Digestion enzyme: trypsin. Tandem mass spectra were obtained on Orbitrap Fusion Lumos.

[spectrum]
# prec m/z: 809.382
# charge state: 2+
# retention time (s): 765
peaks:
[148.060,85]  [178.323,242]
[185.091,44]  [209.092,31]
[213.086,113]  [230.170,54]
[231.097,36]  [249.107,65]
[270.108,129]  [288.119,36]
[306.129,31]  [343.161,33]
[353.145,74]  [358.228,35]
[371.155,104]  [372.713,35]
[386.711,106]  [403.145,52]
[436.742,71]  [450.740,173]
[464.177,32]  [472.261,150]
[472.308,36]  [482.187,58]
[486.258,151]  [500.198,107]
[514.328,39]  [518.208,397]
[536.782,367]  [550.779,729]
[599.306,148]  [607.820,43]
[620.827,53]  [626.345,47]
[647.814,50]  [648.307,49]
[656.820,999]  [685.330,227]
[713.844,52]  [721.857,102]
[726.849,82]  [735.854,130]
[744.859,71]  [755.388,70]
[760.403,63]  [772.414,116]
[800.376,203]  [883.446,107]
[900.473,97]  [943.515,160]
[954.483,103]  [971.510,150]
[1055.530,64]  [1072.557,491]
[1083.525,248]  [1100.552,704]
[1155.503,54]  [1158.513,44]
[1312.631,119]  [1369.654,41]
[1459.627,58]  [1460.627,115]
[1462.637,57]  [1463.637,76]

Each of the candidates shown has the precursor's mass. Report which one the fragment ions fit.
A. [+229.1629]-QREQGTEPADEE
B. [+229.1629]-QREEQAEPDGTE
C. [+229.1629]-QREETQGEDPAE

Answer B: [+229.1629]-QREEQAEPDGTE.

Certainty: almost certain, 99%
Peak labels: 656.82 b9^2+, 550.78 b7^2+, 1100.55 b7, 1072.56 a7, 518.21 y5, 1083.53 b7-NH3, 685.33 b10^2+, 800.38 prec-H2O^2+, 943.52 a6, 486.26 b6^2+, 971.51 b6, 599.31 b8^2+, 735.85 b11^2+, 270.11 int. PDG, 1312.63 b9, 772.41 b4, 213.09 int. PD, 883.45 b5-NH3, 500.20 y5-H2O, 371.16 int. PDGT, 954.48 b6-NH3, 900.47 b5, 148.06 y1, 726.85 b11-H2O^2+, 755.39 b4-NH3, 249.11 y2, 230.17 intact tag, 403.15 y4-H2O, 647.81 b9-H2O^2+, 648.31 b9-NH3^2+, 626.35 b3-NH3, 185.09 int. PD-CO, 1369.65 b10, 514.33 b2, 288.12 y3-H2O, 231.10 y2-H2O, 358.23 b1, 306.13 y3